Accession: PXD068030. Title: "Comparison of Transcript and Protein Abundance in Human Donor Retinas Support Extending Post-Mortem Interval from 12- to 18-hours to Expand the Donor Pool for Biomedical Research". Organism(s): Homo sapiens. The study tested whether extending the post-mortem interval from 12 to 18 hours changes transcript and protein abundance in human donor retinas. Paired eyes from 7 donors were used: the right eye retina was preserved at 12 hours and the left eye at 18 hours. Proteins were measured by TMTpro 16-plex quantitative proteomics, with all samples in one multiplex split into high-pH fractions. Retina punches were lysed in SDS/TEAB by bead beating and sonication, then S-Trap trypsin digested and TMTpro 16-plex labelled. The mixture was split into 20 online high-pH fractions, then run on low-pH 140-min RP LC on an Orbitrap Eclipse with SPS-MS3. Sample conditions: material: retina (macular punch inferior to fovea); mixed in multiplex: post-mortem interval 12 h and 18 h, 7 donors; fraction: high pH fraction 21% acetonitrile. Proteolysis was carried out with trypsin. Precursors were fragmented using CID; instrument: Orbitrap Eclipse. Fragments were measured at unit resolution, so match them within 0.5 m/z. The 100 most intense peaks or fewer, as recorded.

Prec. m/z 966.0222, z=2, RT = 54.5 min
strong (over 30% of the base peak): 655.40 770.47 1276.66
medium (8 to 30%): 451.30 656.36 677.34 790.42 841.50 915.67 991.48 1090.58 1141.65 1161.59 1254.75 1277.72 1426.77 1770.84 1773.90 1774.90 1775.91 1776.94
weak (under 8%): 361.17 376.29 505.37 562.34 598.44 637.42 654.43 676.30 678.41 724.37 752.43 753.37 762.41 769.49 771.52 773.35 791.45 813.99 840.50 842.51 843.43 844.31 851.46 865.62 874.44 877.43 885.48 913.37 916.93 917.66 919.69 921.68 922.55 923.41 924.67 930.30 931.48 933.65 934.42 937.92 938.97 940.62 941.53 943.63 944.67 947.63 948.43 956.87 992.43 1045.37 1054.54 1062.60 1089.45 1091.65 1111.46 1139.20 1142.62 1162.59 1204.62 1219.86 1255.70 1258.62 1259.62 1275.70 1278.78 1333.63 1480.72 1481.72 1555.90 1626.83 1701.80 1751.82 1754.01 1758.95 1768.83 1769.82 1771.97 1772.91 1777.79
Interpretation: [+304.2071]-AEGDISNVAN[+0.9840]GFK[+304.2071]
Confidence: 99%
Mods: a TMTpro tag on the N-terminus, deamidation on N10 and a TMTpro tag on K13
Elemental formula: C72[13C]14H137N17[15N]4O28
Precursor mass error: +0.3 ppm
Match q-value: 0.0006
From protein: Ataxin-10 (ATXN10, Q9UBB4)
Residues: 359-371
Protein's organism: Homo sapiens
Fragment annotation: 376.29 [b1], 451.30 [y1], 505.37 [b2], 562.34 [b3], 598.44 [y2], 637.42 [y3-18], 655.40 [y3], 656.36 [y3 M+1], 677.34 [b4], 678.41 [b4 M+1], 752.43 [y4-18], 762.41 [a5], 770.47 [y4], 771.52 [y4 M+1], 790.42 [b5], 791.45 [b5 M+1], 841.50 [y5], 842.51 [y5 M+1], 877.43 [b6], 922.55 [y6-18], 923.41 [y6-18 M+1], 940.62 [y6], 941.53 [y6 M+1], 991.48 [b7], 992.43 [b7 M+1], 1054.54 [y7], 1062.60 [a8], 1090.58 [b8], 1091.65 [b8 M+1], 1141.65 [y8], 1142.62 [y8 M+1], 1161.59 [b9], 1162.59 [b9 M+1], 1254.75 [y9], 1255.70 [y9 M+1], 1258.62 [b10-18], 1259.62 [b10-17], 1276.66 [b10], 1277.72 [b10 M+1], 1333.63 [b11], 1426.77 [y11], 1480.72 [b12], 1481.72 [b12 M+1], 1555.90 [y12]